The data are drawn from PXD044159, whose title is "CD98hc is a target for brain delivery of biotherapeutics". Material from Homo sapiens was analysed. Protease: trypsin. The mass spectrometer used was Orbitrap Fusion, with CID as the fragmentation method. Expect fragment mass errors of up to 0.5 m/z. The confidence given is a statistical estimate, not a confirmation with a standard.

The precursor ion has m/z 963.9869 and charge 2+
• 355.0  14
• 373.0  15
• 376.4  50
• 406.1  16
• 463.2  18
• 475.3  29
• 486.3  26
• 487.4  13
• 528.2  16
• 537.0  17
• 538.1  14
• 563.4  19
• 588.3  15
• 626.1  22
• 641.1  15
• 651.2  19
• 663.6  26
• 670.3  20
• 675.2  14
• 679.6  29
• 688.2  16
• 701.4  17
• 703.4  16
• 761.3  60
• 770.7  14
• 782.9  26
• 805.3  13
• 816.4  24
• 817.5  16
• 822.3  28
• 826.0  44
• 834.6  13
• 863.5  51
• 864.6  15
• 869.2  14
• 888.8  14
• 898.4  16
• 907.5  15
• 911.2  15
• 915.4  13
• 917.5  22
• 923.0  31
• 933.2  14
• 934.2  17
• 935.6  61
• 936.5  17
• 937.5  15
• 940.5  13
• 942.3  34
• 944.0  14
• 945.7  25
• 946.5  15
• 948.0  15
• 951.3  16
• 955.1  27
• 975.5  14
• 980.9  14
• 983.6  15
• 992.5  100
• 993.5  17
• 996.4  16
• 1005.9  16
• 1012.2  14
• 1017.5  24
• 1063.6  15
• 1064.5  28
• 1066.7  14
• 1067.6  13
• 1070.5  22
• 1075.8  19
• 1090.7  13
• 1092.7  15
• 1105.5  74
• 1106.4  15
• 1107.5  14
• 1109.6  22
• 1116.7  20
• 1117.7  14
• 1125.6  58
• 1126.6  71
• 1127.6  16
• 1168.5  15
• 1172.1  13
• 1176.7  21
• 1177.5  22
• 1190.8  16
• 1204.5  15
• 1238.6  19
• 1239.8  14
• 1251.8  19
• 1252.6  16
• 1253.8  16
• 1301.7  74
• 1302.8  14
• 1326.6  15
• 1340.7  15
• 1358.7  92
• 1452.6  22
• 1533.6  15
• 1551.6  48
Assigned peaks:
992.5: y6
1358.7: y10
1301.7: y9
1105.5: y7
935.6: b8
761.3: y11^2+
863.5: y5
376.4: y1
1551.6: b13
826.0: y12^2+
475.3: y2
1064.5: b9
822.3: b7
955.1: parent-H2O^2+
1452.6: b12
626.1: b5
917.5: b8-H2O
993.5: y6 iso1
936.5: b8 iso1
406.1: b3
703.4: y4
588.3: y3
1340.7: y10-H2O
1106.4: y7 iso1
864.6: y5 iso1
1533.6: b13-H2O
1302.8: y9 iso1
975.5: y6-NH3
Interpretation: FEEYGPVIEC[Carbamidomethyl]DIVK[TMT6plex], probability 0.99
PTMs: carbamidomethylation on C10 and a TMT 6/10/11-plex tag on K14
Elemental formula: C85[13C]4H136N17[15N]O27S
Monoisotopic mass: 1925.9648 Da
Precursor error: -2.9 ppm
Bond coverage: 11 of 13
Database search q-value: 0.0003
Precursor neutral mass: 1925.959 Da
Residues whose order the peaks leave open: F1-E2, P6-V7